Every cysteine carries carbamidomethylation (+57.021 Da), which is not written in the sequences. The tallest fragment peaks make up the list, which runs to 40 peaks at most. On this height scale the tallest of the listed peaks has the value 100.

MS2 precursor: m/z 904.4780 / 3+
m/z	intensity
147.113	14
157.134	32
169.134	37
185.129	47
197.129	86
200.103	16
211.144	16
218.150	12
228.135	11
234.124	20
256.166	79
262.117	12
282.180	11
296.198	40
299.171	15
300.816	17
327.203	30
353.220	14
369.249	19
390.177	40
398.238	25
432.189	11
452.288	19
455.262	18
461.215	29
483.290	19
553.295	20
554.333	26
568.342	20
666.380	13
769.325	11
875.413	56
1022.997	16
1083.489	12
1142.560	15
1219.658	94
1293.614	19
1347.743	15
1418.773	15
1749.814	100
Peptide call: AIAIAAGVPVVPGTNSPINSLHEAHEF
Estimated confidence: 90%
Runners-up: none close
PTMs: none
Formula: C122H191N33O37
Error: +1.6 ppm
Share of listed intensity explained: 50%
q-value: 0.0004
Organism: Rattus norvegicus
Observed mass: 2710.412 Da
Specificity: one end was not made by the enzyme
Order taken from the database: A1-I2, A5-G7, P9-V11, P12-S16, P17-I18, N19-L21, H22-A24, H25-F27
Peak identities:
157.13 → a2
185.13 → b2
200.10 → internal AAG
228.14 → internal AGV
256.17 → b3
296.20 → internal VPV
299.17 → internal AAGV
327.20 → internal AIAA
353.22 → internal GVPV
369.25 → b4
432.19 → y3
568.34 → b7
769.33 → y6
875.41 → y16^2+
1023.00 → y19^2+
1083.49 → y9
1293.61 → y11
1418.77 → b16
1749.81 → y16

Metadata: Taxon: Rattus norvegicus. Conditions of this sample: strain: Sprague-Dawley; material: liver; treatment: none (standard diet alone); dose: 0 mg/kg body weight; medium: standard diet; time: 12 weeks. Digestion of the proteins employed trypsin. Instrument: Q Exactive (fragmentation by HCD).